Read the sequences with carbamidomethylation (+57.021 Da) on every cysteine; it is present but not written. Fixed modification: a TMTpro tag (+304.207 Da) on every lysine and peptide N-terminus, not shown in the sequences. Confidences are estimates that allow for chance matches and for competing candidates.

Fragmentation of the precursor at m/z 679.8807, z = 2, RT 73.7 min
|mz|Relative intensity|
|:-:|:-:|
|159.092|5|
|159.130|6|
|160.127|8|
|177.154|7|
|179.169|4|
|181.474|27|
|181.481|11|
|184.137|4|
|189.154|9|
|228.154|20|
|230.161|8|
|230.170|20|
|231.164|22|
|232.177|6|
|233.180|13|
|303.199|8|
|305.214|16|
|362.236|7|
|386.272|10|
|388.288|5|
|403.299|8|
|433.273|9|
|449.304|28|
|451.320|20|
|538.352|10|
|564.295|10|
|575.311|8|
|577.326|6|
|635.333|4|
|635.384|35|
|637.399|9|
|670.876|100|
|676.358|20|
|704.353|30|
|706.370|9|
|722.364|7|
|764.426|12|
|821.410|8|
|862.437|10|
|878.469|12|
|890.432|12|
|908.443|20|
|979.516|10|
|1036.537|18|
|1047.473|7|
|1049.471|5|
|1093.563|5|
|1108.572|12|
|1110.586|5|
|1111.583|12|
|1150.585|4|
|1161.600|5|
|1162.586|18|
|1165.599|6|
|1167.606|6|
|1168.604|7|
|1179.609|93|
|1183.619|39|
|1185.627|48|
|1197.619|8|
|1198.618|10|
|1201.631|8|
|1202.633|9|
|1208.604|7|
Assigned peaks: 159.092: immonium W, 305.214: cleaved tag, 362.236: b1, 451.320: y1, 564.295: b3, 635.333: b4, 637.399: y2, 670.876: precursor-H2O++, 704.353: b5-H2O, 722.364: b5, 890.432: b6-H2O, 908.443: b6, 979.516: y6-H2O
Peptide matches:
- GSDASWK (0.95)
Mods: only the fixed ones
Chemical formula: C48[13C]14H97N11[15N]4O18
Monoisotopic mass: 1357.7487 Da
Bond coverage: 5 of 6

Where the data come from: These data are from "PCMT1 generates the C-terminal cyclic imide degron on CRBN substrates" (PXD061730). Species in the dataset: Homo sapiens and Mus musculus. Sample conditions: run type: fraction series; material: hippocampus; tmt channels: wild type and Crbn knockout mice (4 each); fraction: 7. Protease for the digest: trypsin. Measured on Orbitrap Eclipse (HCD).